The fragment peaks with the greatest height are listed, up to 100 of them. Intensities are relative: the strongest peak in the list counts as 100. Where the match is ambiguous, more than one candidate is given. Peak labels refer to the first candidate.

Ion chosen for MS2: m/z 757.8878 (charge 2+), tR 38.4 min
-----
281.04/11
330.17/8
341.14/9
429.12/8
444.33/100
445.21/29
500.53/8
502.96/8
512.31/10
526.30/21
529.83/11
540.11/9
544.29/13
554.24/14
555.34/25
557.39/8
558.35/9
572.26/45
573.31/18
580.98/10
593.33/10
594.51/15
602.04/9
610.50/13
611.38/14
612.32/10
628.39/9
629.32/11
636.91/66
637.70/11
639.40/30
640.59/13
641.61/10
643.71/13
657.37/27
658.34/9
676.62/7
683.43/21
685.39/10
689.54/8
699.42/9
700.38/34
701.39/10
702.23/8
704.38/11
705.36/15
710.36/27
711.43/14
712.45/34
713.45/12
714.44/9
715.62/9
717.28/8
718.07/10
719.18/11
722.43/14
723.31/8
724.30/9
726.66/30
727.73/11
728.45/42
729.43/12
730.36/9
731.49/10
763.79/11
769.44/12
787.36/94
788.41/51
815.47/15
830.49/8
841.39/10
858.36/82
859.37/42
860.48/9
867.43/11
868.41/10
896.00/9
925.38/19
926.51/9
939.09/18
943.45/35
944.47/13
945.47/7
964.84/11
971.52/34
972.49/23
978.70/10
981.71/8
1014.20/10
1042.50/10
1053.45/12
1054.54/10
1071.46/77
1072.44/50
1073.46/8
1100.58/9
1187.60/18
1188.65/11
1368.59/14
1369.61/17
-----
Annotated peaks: 444.33 [y4]; 572.26 [y5 +Q]; 700.38 [y6 +Q]; 787.36 [y7 +S]; 858.36 [y8 +A]; 971.52 [y9 +I]; 1100.58 [y10 +E]; 1187.60 [y11 +S]; 594.51 [y11++]; 544.29 [b5]; 657.37 [b6 +I]; 728.45 [b7 +A]; 815.47 [b8 +S]; 943.45 [b9 +Q]; 1071.46 [b10 +Q]; 1368.59 [b13 +PEA]; 330.17 [y3-NH3]; 769.44 [y7-H2O]; 841.39 [y8-NH3]; 526.30 [b5-H2O]; 639.40 [b6-H2O]; 710.36 [b7-H2O]; 925.38 [b9-H2O]; 1053.45 [b10-H2O]; 629.32 [a6]; 445.21 [y4 13C]; 573.31 [y5 13C]; 640.59 [b6-H2O 13C]; 658.34 [b6 13C]; 701.39 [y6 13C]; 711.43 [b7-H2O 13C]; 729.43 [b7 13C]; 788.41 [y7 13C]; 859.37 [y8 13C]; 926.51 [b9-H2O 13C]; 944.47 [b9 13C]; 972.49 [y9 13C]; 1072.44 [b10 13C]; 1188.65 [y11 13C]
Sequence: EVVSEIASQQPEAK
Conf.: firm
Alternative assignments: none
PTMs: none
Elemental formula: C64H107N17O25
Precursor error: -0.9 ppm
Share of listed intensity explained: 60%
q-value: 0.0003
Neutral mass: 1513.761 Da

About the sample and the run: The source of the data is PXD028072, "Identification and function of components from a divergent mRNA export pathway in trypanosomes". The sample is from Trypanosoma cruzi Dm28c. Conditions of this sample: strain: Dm28c; treatment: pull-down bait TcSub2. Cleaved with trypsin. Spectra from LTQ Orbitrap XL ETD. Expect fragment mass errors of up to 0.5 m/z.